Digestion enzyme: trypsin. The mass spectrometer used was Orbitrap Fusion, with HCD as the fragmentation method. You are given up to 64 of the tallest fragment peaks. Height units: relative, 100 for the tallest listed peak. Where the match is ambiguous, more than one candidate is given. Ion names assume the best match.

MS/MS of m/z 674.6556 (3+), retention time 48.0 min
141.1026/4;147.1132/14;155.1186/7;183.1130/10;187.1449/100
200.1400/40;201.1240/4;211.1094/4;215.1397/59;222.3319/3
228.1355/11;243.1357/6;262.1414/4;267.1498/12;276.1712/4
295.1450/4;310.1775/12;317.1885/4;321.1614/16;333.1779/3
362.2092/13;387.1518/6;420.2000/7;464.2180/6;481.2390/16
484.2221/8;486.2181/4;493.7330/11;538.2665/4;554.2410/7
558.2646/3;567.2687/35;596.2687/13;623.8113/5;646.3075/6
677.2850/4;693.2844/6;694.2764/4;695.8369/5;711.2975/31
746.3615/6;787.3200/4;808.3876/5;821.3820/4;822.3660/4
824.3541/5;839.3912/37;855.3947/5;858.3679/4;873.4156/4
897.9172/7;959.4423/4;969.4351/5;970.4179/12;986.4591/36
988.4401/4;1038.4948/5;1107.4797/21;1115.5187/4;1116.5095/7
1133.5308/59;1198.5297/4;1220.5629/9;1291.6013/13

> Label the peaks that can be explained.
mz,ion
200.1400,a2
1107.4797,y8
321.1614,y2
147.1132,y1
1291.6013,y10
970.4179,y7
228.1355,b2
1220.5629,y9
484.2221,y3
897.9172,y15²⁺
554.2410,y8²⁺
646.3075,y10²⁺
746.3615,y12²⁺
855.3947,y6
695.8369,y11²⁺
211.1094,b2-NH3

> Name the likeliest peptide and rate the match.
NLDSTTVAIHDEEIYC[Propionamide]K [0.90]

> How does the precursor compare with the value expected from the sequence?
+1.9 ppm, based on a calculated m/z of 674.6543.

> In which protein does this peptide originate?
Cysteine and glycine-rich protein 2 (CSRP2, Q16527), residues 43 to 59.

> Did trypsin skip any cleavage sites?
It has none.